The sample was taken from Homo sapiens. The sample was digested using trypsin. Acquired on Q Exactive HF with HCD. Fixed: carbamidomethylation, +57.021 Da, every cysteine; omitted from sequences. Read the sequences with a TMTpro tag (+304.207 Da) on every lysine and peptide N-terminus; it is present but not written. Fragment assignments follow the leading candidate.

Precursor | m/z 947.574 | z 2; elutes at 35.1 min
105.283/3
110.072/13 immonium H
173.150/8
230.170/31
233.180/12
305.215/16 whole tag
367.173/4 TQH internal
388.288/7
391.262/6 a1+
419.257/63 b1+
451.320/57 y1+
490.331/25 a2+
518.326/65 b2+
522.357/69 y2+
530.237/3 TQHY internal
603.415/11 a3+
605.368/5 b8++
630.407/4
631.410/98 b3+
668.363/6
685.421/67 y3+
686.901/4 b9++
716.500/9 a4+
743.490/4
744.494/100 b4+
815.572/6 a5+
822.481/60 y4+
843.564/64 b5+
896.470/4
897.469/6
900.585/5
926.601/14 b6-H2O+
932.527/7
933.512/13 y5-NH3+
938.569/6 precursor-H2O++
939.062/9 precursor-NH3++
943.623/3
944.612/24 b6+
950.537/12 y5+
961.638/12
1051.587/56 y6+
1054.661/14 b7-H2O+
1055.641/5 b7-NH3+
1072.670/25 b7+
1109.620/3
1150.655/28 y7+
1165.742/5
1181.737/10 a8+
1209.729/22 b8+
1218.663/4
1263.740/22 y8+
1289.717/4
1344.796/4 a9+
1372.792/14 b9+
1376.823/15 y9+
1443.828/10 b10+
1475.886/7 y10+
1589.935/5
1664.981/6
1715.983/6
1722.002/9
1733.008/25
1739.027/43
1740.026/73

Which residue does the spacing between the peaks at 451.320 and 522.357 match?
For a gap of 71.037, the match is alanine (A), with residue mass 71.037.

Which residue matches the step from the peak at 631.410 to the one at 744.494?
gap=113.084; residue=leucine or isoleucine (L/I); residue mass=113.084

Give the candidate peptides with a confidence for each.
{"NVLLVTQHYAK": 0.99}

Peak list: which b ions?
b1, b2, b3, b4, b5, b6, b7, b8, b9 and b10.